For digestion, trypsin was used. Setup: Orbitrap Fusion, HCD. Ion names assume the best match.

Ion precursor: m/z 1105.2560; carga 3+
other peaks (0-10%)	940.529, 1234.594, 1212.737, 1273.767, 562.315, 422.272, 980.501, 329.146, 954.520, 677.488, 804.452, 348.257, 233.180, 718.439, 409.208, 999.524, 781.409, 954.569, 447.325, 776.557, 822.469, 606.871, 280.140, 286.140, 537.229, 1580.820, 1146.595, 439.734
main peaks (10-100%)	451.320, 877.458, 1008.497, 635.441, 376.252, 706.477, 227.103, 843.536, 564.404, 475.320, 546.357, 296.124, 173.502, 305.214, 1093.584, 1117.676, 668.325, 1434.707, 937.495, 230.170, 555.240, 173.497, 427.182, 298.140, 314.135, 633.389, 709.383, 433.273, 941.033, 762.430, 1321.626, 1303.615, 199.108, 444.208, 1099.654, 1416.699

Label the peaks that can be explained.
[(199.108, "internal PE-CO"), (227.103, "internal PE"), (280.140, "internal HAA"), (296.124, "internal PES-H2O"), (298.140, "internal PEA"), (305.214, "tag ion"), (314.135, "internal PES"), (329.146, "internal AEQ"), (348.257, "a1"), (376.252, "b1"), (422.272, "y5++"), (427.182, "internal PEAE"), (447.325, "a2"), (451.320, "y1"), (475.320, "b2"), (546.357, "b3"), (555.240, "internal PEAEQ"), (564.404, "y2"), (606.871, "y8++"), (633.389, "b4"), (635.441, "y3"), (668.325, "internal PEAEQL"), (706.477, "y4"), (762.430, "b5"), (843.536, "y5"), (877.458, "b6"), (940.529, "y14++"), (941.033, "y14++ 13C"), (954.569, "y6-NH3"), (980.501, "a7"), (1008.497, "b7"), (1099.654, "y7"), (1212.737, "y8"), (1234.594, "b9"), (1303.615, "b10-H2O"), (1321.626, "b10"), (1416.699, "b11-H2O"), (1434.707, "b11")]

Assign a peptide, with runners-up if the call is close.
[+304.2071]-AVASEDMPESLPEAEQLLQQHAAIK[+304.2071] [0.99]

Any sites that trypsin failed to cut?
There are none.

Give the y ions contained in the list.
y1, y2, y3, y4, y5, y7, y8 and y14.